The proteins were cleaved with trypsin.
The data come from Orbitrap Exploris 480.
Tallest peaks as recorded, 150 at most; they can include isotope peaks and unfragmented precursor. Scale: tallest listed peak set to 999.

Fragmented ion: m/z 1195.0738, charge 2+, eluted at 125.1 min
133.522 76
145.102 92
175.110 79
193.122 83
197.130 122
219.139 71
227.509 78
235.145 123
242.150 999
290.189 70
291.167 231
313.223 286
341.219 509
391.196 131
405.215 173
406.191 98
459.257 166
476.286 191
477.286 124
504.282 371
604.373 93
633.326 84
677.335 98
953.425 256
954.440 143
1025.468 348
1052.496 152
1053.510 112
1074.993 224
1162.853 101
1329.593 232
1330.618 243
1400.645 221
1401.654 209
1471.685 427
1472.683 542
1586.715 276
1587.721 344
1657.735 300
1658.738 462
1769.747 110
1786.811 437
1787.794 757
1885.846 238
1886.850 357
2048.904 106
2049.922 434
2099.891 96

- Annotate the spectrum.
  291.167 y3 +GSK, 406.191 y4 +D, 953.425 y8, 1052.496 y9 +V, 1329.593 y11 +NY, 1400.645 y12 +A, 1471.685 y13 +A, 1586.715 y14 +D, 1657.735 y15 +A, 1786.811 y16 +E, 1885.846 y17 +V, 2048.904 y18 +Y, 242.150 b3 +GAL, 341.219 b4 +V, 504.282 b5 +Y, 1769.747 y16-17, 313.223 a4, 476.286 a5, 477.286 a5 iso1, 1401.654 y12 iso1, 1472.683 y13 iso1, 1587.721 y14 iso1, 1658.738 y15 iso1, 1886.850 y17 iso1

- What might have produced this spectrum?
  GALVYVEADAANYVFERDDGSK
P(correct): 99%